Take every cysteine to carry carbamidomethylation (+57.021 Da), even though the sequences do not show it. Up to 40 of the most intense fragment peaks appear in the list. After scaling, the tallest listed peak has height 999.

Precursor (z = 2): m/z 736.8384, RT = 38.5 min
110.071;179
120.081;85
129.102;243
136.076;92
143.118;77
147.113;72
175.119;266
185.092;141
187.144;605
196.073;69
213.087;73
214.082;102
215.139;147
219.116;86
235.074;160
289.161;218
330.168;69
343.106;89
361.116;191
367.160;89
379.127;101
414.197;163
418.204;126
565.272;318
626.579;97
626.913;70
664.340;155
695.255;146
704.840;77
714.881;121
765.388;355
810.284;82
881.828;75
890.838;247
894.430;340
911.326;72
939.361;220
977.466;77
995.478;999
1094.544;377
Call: GSSM(ox)VTETVFENR
ID confidence: 99%
Modified residues: oxidation on M4 | Elemental formula: C60H97N17O24S | Theoretical neutral mass: 1471.6613 Da | Precursor mass error: +0.6 ppm | Cleavages seen: 9 of 12
Labelled peaks:
mz,ion
995.48,y8
1094.54,y9
765.39,y6
894.43,y7
565.27,y4
175.12,y1
289.16,y2
361.12,b4-H2O
414.20,b5-CH4SO
235.07,int. SM(ox)
664.34,y5
418.20,y3
214.08,b3-H2O
379.13,b4
120.08,immonium F
977.47,y8-H2O
704.84,precursor-CH4SO++
330.17,int. VTE

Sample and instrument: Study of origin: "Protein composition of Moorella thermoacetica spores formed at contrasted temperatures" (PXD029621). The biological source of the sample is Moorella thermoacetica ATCC 39073. Experimental condition: strain: ATCC 39073; material: spores; treatment: sporulation at 55 °C; medium: meat liver agar; extract: total spore protein extract. Digestion: trypsin. Tandem mass spectra were obtained on Exactive Plus by means of HCD fragmentation.